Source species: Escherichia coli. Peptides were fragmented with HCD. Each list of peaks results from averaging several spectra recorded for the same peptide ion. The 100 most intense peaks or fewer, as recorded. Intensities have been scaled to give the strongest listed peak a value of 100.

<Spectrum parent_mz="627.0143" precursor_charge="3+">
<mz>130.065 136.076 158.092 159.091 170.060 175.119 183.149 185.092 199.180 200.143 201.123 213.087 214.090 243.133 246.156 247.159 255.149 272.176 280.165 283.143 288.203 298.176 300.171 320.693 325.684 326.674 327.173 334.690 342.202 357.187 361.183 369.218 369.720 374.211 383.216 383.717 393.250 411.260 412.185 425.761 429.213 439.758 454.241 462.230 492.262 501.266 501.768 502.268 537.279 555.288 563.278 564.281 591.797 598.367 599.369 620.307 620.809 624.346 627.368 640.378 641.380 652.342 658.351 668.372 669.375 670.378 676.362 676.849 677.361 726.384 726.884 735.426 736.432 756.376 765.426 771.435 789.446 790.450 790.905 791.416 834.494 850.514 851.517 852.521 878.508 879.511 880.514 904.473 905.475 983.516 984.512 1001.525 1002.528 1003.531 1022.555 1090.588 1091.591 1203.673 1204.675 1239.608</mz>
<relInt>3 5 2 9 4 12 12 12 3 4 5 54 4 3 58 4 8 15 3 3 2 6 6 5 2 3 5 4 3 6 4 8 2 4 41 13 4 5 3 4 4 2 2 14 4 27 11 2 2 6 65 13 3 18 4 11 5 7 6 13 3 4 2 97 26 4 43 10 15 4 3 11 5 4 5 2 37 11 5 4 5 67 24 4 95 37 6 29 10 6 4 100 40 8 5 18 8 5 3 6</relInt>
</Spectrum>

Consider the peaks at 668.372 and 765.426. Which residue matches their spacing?
Delta = 97.054; match: proline (P) (residue mass 97.053).

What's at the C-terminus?
R = arginine.

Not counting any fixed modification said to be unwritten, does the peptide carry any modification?
No modification to report.

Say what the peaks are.
175.119: y1
246.156: y2
361.183: y3
462.230: y4
563.278: y5
676.362: y6
789.446: y7
904.473: y8
1001.525: y9
501.266: y9++
357.187: b3
454.241: b4
555.288: b5
668.372: b6
334.690: b6++
765.426: b7
383.216: b7++
878.508: b8
439.758: b8++
1090.588: b10
1203.673: b11
158.092: y1-NH3
658.351: y6-H2O
771.435: y7-H2O
983.516: y9-H2O
492.262: y9-H2O++
537.279: b5-H2O
325.684: b6-H2O++
374.211: b7-H2O++
640.378: a6
850.514: a8
185.092: int. PD-CO
213.087: int. PD
342.202: int. DLL
214.090: int. PD iso1
247.159: y2 iso1
383.717: b7++ iso1
501.768: y9++ iso1
502.268: y9++ iso2
564.281: y5 iso1
641.380: a6 iso1
669.375: b6 iso1
670.378: b6 iso2
677.361: y6 iso1
790.450: y7 iso1
851.517: a8 iso1
852.521: a8 iso2
879.511: b8 iso1
880.514: b8 iso2
905.475: y8 iso1
984.512: y9-H2O iso1
1002.528: y9 iso1
1003.531: y9 iso2
1091.591: b10 iso1
1204.675: b11 iso1

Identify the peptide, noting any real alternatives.
AERPTLPIPDLLTTDAR, probability 99%

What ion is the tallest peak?
Assignment for m/z 1001.525: y9, i.e. the last 9 residues (PDLLTTDAR), charge 1+.